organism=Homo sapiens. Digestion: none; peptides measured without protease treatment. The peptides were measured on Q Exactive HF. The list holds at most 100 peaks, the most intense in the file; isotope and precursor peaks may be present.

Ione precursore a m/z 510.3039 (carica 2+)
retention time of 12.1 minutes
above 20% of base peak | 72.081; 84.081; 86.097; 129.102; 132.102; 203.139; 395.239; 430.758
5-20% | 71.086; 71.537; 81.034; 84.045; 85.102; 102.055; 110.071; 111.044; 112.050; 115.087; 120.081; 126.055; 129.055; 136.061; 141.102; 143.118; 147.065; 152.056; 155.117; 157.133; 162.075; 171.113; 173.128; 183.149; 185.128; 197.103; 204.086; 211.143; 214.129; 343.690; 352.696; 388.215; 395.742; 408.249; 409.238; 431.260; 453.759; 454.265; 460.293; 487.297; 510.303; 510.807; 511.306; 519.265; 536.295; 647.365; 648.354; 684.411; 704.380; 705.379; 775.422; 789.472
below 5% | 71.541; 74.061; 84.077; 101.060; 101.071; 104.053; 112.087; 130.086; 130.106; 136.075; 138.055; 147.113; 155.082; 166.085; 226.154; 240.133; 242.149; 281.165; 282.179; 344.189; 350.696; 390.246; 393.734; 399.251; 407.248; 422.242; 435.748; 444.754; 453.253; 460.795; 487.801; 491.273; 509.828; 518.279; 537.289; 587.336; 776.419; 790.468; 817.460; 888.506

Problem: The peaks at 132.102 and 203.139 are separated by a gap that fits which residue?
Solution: The difference is 71.037, which corresponds to alanine (A), residue mass 71.037.

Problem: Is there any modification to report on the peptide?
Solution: No reportable modification.

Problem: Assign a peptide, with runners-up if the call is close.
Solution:
* GRFGTKGLAI (prob. 0.98)

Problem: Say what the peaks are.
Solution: 86.097 = immonium L/I; 84.081 = immonium K-NH3; 132.102 = y1; 203.139 = y2; 343.690 = b7-H2O++; 510.807 = precursor++ isotope; 120.081 = immonium F; 510.303 = precursor++; 647.365 = b6; 409.238 = b8++; 789.472 = a8; 352.696 = b7++; 704.380 = b7; 197.103 = b2-NH3; 519.265 = b5; 511.306 = precursor++ 2nd isotope; 705.379 = b7 isotope; 214.129 = b2; 185.128 = y2-H2O; 790.468 = a8 isotope; 74.061 = immonium T; 242.149 = int(GLA); 817.460 = b8; 888.506 = b9; 444.754 = b9++; 435.748 = b9-H2O++; 112.087 = immonium R-NH3; 344.189 = int(GTKG); 491.273 = a5

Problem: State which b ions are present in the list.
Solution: b2, b5, b6, b7, b8 and b9.

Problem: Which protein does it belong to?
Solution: ATP-dependent RNA helicase DDX39A (DDX39A, O00148), residues 378 to 387 (not unique: other genes encoding it, 1).